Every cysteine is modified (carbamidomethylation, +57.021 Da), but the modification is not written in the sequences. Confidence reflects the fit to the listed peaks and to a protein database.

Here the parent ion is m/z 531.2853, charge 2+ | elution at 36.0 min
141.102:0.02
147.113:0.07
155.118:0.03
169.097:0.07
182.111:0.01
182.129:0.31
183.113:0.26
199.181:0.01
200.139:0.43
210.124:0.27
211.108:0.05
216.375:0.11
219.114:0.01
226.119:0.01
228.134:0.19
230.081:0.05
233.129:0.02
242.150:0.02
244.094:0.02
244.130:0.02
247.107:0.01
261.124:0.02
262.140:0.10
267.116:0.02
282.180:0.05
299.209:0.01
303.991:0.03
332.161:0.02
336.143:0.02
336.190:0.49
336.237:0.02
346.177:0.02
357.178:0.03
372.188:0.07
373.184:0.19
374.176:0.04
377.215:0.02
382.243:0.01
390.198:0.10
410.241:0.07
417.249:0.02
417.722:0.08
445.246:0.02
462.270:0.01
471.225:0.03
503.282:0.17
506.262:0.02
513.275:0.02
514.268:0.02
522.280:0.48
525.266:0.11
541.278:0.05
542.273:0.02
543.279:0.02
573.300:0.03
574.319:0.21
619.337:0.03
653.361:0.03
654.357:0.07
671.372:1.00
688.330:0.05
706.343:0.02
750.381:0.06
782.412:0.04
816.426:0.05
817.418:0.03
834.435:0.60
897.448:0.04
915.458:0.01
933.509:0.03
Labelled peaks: y1 = 147.113 | y2 = 262.140 | y3 = 390.198 | y4 = 503.282 | y5 = 574.319 | y6 = 671.372 | y6²⁺ = 336.190 | y7 = 834.435 | y7²⁺ = 417.722 | y8 = 933.509 | b2 = 228.134 | b8 = 915.458 | y2-H2O = 244.130 | y3-H2O = 372.188 | y6-H2O = 653.361 | y7-H2O = 816.426 | b2-H2O = 210.124 | b2-NH3 = 211.108 | b3-H2O = 373.184 | b4-NH3 = 471.225 | b5-H2O = 541.278 | b6-H2O = 654.357 | b7-H2O = 782.412 | b8-H2O = 897.448 | a2 = 200.139 | p-H2O²⁺ = 522.280 | int. PA-CO = 141.102 | int. PA = 169.097 | int. YP-CO = 233.129 | int. LQ = 242.150 | int. QD = 244.094 | int. YP = 261.124 | int. PAL = 282.180 | int. YPA = 332.161 | int. LQD = 357.178 | int. PALQ = 410.241 | int. YPAL = 445.246 | int. PALQD = 525.266
Best candidate: QVYPALQDK
Match probability: 0.99
Modified residues: none; Mass error: +0.7 ppm; Share of listed intensity explained: 80%; Cleavages seen: 8 of 8; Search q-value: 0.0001; Organism: Danio rerio

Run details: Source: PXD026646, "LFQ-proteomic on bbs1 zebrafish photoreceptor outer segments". Organism(s): Danio rerio. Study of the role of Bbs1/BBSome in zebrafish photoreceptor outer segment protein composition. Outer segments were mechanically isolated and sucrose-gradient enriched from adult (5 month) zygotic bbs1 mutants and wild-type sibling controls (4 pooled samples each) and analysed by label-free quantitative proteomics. Experimental condition: material: photoreceptor outer segments (retina); genotype: bbs1 knockout; time: adult, 5 months; extract: sucrose gradient enriched outer segments. The proteins were cleaved with trypsin. MS/MS on Q Exactive HF, fragmentation by HCD.